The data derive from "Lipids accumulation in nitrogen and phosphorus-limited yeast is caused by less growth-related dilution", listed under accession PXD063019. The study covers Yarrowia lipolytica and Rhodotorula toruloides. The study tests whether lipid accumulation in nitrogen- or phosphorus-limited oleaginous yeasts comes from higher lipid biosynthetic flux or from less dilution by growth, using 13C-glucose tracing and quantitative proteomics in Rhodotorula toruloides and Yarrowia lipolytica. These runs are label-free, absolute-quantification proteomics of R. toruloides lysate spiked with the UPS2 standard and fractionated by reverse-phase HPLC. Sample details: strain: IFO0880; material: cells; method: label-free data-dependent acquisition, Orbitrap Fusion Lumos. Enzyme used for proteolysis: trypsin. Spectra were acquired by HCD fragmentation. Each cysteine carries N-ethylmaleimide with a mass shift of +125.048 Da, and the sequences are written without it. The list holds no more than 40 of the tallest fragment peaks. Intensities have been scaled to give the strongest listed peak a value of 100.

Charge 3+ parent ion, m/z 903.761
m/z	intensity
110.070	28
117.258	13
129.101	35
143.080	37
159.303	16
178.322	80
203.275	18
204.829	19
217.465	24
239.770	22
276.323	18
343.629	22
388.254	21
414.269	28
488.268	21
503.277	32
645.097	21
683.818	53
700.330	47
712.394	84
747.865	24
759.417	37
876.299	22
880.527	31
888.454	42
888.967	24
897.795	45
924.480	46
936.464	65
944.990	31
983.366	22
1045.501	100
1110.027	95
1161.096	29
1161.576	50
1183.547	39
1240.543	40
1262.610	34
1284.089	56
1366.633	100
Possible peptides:
  AASNFESMYTLKPTDEPDPNSPLGK	good, 90%
Modifications: none
Elemental formula: C118H181N29O42S
Monoisotopic mass: 2708.2640 Da
Intensity explained: 50%
Backbone bonds with an ion: 10 of 24
Neutral mass: 2708.261 Da
Residues the ladder does not order: S3-N4, S7-M8, Y9-L11, P13-E16, P17-D18, P19-S21, P22-K25
Peak annotations:
129.10 → y1-18
143.08 → b2
414.27 → y4
683.82 → y13^2
712.39 → y7
747.87 → y14^2
924.48 → y9
936.46 → y17^2
983.37 → b9-18
1045.50 → y19^2
1110.03 → y20^2
1183.55 → y21^2
1284.09 → y23^2
1366.63 → y13